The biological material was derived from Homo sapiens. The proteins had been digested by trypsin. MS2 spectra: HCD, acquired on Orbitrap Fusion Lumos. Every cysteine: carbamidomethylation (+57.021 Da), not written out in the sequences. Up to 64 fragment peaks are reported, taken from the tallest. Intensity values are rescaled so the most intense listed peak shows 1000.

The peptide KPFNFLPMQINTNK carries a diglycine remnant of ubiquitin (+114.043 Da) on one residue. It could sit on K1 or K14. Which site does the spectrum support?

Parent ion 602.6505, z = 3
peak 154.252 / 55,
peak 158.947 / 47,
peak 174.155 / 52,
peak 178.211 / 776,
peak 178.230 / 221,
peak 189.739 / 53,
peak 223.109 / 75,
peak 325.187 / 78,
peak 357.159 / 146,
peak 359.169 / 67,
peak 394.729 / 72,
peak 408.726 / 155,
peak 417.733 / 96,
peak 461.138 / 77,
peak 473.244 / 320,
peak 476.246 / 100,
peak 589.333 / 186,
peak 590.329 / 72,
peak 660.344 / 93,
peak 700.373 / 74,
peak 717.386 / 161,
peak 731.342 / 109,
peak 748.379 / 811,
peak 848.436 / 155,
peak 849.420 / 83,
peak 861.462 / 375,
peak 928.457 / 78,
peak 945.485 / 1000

The observation of b5 at 748.379, b6 at 861.462 and y8 at 945.485 is consistent with K1 and inconsistent with K14. Site assignment: K1 (K(+114.04)PFNFLPMQINTNK).

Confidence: almost certain
Fragment matches: PMQ internal 357.159, y8(2+) 473.244, y4 476.246, y5 589.333, y11(2+) 660.344, y6-17 700.373, y6 717.386, b5-17 731.342, b5 748.379, y7 848.436, b6 861.462, y8-17 928.457, y8 945.485